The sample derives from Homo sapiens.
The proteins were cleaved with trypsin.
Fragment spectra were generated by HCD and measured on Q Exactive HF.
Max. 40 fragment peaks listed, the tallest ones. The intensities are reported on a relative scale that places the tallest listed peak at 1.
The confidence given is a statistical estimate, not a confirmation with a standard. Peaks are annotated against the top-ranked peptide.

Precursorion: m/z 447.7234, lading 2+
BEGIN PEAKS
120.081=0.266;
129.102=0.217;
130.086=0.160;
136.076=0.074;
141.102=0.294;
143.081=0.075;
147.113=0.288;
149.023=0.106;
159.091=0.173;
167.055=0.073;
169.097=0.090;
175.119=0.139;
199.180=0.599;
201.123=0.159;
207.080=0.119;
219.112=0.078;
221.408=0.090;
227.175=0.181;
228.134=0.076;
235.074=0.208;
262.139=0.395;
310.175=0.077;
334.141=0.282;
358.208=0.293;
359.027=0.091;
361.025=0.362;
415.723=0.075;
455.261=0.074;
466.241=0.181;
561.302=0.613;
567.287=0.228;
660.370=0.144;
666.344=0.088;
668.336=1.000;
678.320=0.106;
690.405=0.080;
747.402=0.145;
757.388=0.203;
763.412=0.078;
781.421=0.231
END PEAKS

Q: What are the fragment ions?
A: 147.113 (y(1)), 262.139 (y(2)), 561.302 (y(4)), 660.370 (y(5)), 747.402 (y(6)), 235.074 (b(2)), 334.141 (b(3)), 129.102 (y(1)-H2O), 130.086 (y(1)-NH3), 207.080 (a(2)), 415.723 (p-CH4SO^2), 159.091 (imm(W))

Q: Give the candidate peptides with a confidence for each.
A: {"M[+15.9949]SVIWDK": 0.99}

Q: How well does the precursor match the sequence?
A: Theory gives m/z 447.7231; the error is then +0.6 ppm.

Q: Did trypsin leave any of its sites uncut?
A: It has none.